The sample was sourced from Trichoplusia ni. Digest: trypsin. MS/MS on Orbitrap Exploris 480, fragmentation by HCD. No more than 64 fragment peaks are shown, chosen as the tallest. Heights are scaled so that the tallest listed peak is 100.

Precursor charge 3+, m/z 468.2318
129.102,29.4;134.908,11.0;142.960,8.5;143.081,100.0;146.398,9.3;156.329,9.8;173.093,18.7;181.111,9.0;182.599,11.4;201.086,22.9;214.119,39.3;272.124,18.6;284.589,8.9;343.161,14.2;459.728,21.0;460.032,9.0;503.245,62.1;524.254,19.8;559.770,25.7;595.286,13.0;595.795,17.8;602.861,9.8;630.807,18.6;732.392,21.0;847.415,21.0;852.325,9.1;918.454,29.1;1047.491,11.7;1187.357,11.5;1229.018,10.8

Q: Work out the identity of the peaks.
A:
y1-H2O 129.10
b2 143.08
int AE-CO 173.09
int AE 201.09
b3 214.12
int AAE 272.12
int AAAE 343.16
y9 2+ 459.73
y5 503.25
y10 2+ 524.25
y11 2+ 559.77
y12 2+ 595.29
y13 2+ 630.81
y7 732.39
y8 847.42
y9 918.45
y10 1047.49

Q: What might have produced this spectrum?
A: AAAAAEADTKPDGSK
Conf.: 99%

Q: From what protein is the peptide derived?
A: Uncharacterized protein LOC113508679 (LOC113508679, A0A7E5X558), residues 2896 to 2910 (other genes whose proteins hold it: 1).

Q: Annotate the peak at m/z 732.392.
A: That's y7 at m/z 732.392, in other words the last 7 residues (TKPDGSK), charge 1+.